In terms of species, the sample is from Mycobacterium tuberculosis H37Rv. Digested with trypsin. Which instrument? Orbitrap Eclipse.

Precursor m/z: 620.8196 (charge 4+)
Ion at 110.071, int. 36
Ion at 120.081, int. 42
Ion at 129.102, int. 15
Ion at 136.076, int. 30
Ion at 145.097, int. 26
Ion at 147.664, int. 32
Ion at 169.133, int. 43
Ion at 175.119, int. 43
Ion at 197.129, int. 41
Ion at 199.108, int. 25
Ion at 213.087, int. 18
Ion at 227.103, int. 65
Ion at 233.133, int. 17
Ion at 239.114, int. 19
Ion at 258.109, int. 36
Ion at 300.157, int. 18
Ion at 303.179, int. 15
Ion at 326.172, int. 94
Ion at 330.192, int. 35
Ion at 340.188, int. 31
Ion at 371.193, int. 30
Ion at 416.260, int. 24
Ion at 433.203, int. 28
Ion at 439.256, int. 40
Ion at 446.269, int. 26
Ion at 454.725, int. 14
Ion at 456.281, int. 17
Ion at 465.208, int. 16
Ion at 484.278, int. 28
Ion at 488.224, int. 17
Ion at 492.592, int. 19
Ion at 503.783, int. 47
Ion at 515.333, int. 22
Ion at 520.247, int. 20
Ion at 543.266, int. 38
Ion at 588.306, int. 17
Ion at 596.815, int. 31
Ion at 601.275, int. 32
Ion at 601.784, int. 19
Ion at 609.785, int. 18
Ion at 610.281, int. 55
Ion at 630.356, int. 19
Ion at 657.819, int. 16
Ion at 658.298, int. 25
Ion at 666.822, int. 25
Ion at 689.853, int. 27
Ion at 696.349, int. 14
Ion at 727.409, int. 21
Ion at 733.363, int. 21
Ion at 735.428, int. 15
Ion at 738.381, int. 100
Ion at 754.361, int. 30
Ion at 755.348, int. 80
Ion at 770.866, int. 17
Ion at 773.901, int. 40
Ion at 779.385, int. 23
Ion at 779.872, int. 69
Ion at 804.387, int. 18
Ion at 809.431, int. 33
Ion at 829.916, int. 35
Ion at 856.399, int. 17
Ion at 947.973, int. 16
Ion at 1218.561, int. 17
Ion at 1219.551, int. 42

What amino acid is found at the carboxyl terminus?
R, arginine.

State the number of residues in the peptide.
Number of residues: 23.

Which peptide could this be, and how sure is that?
{"AGELLPVEIPEIPEHTPN[Deamidated]GSSHR": 0.90}

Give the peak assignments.
175.119 [y1]; 543.266 [y5]; 658.298 [y6]; 755.348 [y7]; 856.399 [y8]; 1219.551 [y11]; 610.281 [y11++]; 666.822 [y12++]; 779.872 [y14++]; 520.247 [y14+++]; 258.109 [b3]; 371.193 [b4]; 484.278 [b5]; 809.431 [b8]; 488.224 [y9-H2O++]; 601.275 [y11-H2O++]; 657.819 [y12-H2O++]; 770.866 [y14-H2O++]; 456.281 [a5]; 300.157 [internal GEL]; 326.172 [internal PVE]; 340.188 [internal EIP]; 439.256 [internal LPVE]; 465.208 [internal PEHT]; 110.071 [imm H]

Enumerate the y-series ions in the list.
y1, y5, y6, y7, y8, y11, y12 and y14.